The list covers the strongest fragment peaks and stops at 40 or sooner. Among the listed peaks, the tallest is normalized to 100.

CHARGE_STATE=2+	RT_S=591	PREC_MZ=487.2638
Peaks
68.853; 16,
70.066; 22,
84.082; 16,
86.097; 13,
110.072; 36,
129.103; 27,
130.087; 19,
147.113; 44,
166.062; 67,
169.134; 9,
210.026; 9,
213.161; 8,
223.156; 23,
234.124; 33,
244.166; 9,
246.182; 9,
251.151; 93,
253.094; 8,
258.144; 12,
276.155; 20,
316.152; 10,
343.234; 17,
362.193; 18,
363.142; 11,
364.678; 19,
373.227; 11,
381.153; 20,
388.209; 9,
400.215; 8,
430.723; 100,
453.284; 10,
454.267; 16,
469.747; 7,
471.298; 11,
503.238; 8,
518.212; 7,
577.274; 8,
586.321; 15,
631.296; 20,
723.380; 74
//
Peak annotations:
147.113 → y1
246.182 → y2
343.234 → y3
471.298 → y4
586.321 → y5
723.380 → y6
362.193 → y6(2+)
430.723 → y7(2+)
251.151 → b2
388.209 → b3
503.238 → b4
631.296 → b5
316.152 → b5(2+)
364.678 → b6(2+)
129.103 → y1-18
130.087 → y1-17
453.284 → y4-18
454.267 → y4-17
223.156 → a2
253.094 → int(HD)
381.153 → int(HDQ)
518.212 → int(HHDQ)
70.066 → P immonium
84.082 → K-17 immonium
86.097 → L/I immonium
110.072 → H immonium
ID: IHHDQPVK, 99%
Modified residues: none | Chemical formula: C43H68N14O12 | Error: -1.1 ppm | Backbone bonds with an ion: 7 of 7 | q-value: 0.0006

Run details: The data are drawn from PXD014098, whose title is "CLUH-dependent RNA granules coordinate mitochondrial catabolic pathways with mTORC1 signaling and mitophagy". Derived from Mus musculus. Recorded for this sample: material: primary hepatocytes; genotype: liver-specific Cluh knockout. The protease here was trypsin. Instrument: Q Exactive, HCD.